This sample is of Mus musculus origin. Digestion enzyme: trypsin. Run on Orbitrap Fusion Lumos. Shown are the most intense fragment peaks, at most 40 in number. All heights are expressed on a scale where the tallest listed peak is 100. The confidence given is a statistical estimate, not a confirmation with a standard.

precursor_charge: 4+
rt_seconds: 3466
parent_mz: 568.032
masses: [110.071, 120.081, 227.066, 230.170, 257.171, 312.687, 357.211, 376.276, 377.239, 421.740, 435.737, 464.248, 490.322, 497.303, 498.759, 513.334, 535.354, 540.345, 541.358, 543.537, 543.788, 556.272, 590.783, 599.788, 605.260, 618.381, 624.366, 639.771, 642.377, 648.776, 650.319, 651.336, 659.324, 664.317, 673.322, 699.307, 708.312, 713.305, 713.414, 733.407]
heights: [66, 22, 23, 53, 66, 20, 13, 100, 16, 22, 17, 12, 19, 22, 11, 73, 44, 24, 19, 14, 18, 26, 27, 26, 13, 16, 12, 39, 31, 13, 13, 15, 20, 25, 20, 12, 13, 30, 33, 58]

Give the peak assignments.
110.071  imm. H
120.081  imm. F
230.170  whole tag
257.171  y2++
312.687  y3-H2O++
357.211  y4++
376.276  y1
377.239  b1
435.737  b5++
464.248  b6++
490.322  b2
498.759  b7-H3PO4++
513.334  y2
543.537  p-H3PO4++++
543.788  p-H3PO4++++ isotope
556.272  b8-H3PO4++
599.788  b9-H3PO4++
605.260  b8++
618.381  b3
624.366  y3-H2O
639.771  b9-H2O++
642.377  y3
648.776  b9++
651.336  y10-H3PO4++
673.322  b10-H3PO4++
713.305  b10-H2O++
713.414  y4
733.407  b4

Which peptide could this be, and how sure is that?
(tmt)-FLQDHGS(ph)DSFLAEHK(tmt)
Posterior probability: 98%
Lower-ranked matches: none

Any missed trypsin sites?
It has none.